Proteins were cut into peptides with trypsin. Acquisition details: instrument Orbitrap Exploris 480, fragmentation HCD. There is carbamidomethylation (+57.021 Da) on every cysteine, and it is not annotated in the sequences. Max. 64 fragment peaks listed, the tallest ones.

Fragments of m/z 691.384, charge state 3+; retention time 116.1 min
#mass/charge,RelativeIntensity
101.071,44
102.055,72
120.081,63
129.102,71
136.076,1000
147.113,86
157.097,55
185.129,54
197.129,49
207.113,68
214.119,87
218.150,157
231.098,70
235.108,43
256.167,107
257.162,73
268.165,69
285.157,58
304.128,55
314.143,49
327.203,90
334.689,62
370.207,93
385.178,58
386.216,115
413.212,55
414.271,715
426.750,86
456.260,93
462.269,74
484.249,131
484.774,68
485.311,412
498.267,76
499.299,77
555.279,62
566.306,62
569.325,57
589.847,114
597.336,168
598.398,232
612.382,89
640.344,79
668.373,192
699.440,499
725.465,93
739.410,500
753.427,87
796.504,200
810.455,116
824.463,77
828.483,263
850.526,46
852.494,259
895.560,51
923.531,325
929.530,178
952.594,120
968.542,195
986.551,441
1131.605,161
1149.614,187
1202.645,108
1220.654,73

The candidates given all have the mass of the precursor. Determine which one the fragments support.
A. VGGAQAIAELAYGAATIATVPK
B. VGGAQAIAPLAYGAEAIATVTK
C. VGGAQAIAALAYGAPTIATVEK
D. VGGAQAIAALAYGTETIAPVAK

Best fit: D

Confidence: high
Assignments:
  147.113 y1 +K
  218.150 y2 +A
  414.271 y4 +PV
  485.311 y5 +A
  598.398 y6 +I
  699.440 y7 +T
  828.483 y8 +E
  929.530 y9 +T
  986.551 y10 +G
  1149.614 y11 +Y
  1220.654 y12 +A
  157.097 b2 +VG
  214.119 b3 +G
  285.157 b4 +A
  413.212 b5 +Q
  484.249 b6 +A
  597.336 b7 +I
  668.373 b8 +A
  739.410 b9 +A
  852.494 b10 +L
  923.531 b11 +A
  456.260 y9-H2O(2+)
  968.542 y10-H2O
  484.774 y10-H2O(2+)
  1131.605 y11-H2O
  566.306 y11-H2O(2+)
  1202.645 y12-H2O
  129.102 a2
  257.162 a4
  185.129 AI internal
  197.129 PV internal
  207.113 AY-CO internal
  231.098 TE internal
  235.108 AY internal
  256.167 AIA internal
  268.165 APV internal
  314.143 GGAQ internal
  327.203 AIAA internal
  101.071 immonium Q
  102.055 immonium E
  136.076 immonium Y
Likely co-fragmented peptide: FGPEGVALLLGPGR (2+, m/z 691.89): y4 386.216, y5 499.299, y6 612.382, y7 725.465, y8 796.504, y10 952.594